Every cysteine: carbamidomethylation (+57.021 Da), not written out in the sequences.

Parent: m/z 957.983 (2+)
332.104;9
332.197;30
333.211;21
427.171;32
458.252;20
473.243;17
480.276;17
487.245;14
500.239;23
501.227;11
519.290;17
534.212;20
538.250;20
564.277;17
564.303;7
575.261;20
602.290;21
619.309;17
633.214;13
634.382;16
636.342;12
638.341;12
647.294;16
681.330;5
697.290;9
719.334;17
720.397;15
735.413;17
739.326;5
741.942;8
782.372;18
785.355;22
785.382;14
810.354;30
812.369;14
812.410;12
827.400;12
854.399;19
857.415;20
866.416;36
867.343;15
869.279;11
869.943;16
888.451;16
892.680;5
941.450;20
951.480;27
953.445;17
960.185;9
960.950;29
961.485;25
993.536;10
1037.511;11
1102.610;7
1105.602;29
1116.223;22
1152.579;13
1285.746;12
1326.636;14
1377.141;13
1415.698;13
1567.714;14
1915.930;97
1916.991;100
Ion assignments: [(333.211, "y3+"), (636.342, "y6+"), (1105.602, "y10+"), (1415.698, "y12+"), (500.239, "b5+"), (647.294, "b6+"), (810.354, "b7+"), (1037.511, "b9+"), (619.309, "y6-NH3+"), (857.415, "y15-NH3++"), (782.372, "a7+")]
Top candidate: AIAEDFYLNLETMAVSK
Confidence: probable
Formula: C86H135N19O28S
Calculated monoisotopic mass: 1913.9445 Da
Cleavages seen: 6 of 16
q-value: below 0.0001
Observed mass: 1913.951 Da

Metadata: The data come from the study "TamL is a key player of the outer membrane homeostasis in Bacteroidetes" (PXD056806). Material from Flavobacterium johnsoniae was analysed. The sample: medium: CYE medium. The enzyme used for digestion was trypsin. Instrument = timsTOF Pro.